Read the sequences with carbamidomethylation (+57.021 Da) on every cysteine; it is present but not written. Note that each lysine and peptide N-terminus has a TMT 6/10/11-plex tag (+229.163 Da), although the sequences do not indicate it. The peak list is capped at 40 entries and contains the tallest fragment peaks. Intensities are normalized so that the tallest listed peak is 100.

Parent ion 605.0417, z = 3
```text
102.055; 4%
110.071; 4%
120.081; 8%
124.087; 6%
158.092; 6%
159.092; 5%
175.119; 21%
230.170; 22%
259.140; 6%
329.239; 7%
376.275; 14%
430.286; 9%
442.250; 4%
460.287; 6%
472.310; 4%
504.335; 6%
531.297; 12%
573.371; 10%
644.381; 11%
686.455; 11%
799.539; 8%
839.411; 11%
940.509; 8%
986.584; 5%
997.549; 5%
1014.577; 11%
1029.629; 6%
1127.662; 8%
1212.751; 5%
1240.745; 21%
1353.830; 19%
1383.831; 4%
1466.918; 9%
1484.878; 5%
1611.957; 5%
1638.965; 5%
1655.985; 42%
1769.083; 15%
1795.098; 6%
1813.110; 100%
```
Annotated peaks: p = 1813.11 | cleaved tag = 230.17 | y1 = 175.12 | b9 = 1240.75 | b10 = 1353.83 | y6 = 686.46 | b7 = 1014.58 | y5 = 573.37 | b2 = 430.29 | b11 = 1466.92 | b8 = 1127.66 | y7 = 799.54 | b1 = 329.24 | y9 = 1029.63 | y4 = 460.29 | y2-NH3 = 259.14 | y1-NH3 = 158.09 | y13 = 1484.88 | a9 = 1212.75 | a7 = 986.58 | b7-NH3 = 997.55 | immonium E = 102.06 | y12 = 1383.83
Top candidate: VTPTRTEIIILATR [almost certain, 99%]
PTMs: only the fixed ones; Formula: C78[13C]4H146N21[15N]O23; Intensity explained: 65%; Bonds covered: 9 of 13; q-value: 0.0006; Precursor neutral mass: 1812.103 Da

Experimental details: Taxon: Homo sapiens. The sample: material: esophageal biopsy; multiplexed: Barrett's esophagus, paired adjacent normal and non-Barrett's control biopsies. For digestion, trypsin was used. Instrument for these spectra: Q Exactive HF-X. Note that fragments of known charge are reported as if singly charged.